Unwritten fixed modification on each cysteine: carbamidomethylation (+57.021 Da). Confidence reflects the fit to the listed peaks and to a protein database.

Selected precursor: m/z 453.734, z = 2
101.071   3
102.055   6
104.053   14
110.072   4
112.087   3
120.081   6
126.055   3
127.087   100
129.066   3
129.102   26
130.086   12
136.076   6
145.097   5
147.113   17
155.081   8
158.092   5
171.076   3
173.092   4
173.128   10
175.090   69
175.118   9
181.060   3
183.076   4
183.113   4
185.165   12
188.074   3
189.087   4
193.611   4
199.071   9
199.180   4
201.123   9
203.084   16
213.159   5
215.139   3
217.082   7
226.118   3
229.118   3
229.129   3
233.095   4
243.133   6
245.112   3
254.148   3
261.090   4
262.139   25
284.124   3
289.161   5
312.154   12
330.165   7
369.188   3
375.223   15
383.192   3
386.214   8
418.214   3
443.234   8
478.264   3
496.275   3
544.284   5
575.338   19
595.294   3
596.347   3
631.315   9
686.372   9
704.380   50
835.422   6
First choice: AMESLIDK [secure]
Mods: none | Monoisotopic mass: 905.4528 Da | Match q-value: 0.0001 | From protein: Transaldolase (bma-tald-1, A0A0K0IZT0) | Protein positions: 313-320 | Taxon: Brugia malayi | Precursor neutral mass: 905.453 Da | Order not shown by the fragments: S4-L5
Interpreted peaks:
147.113	y1
262.139	y2
375.223	y3
575.338	y5
704.380	y6
835.422	y7
418.214	y7 2+
203.084	b2
129.102	y1-H2O
130.086	y1-NH3
245.112	y2-NH3
686.372	y6-H2O
175.090	a2
173.128	SL-CO internal
183.113	SL-H2O internal
189.087	ES-CO internal
199.071	ES-H2O internal
201.123	SL internal
217.082	ES internal
229.118	ID internal
233.095	ME-CO internal
261.090	ME internal
312.154	ESL-H2O internal
330.165	ESL internal
102.055	E immonium
104.053	M immonium
Probable second peptide in the scan: VLEATVISTGPGGR [z=3] - y1 175.118, b2 213.159, y3 289.161, y4 386.214, y5 443.234, y6 544.284, y7 631.315

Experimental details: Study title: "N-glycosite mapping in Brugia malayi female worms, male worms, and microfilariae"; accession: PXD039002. Material from Brugia malayi was analysed. Digestion enzyme: trypsin. Instrument for these spectra: Q Exactive.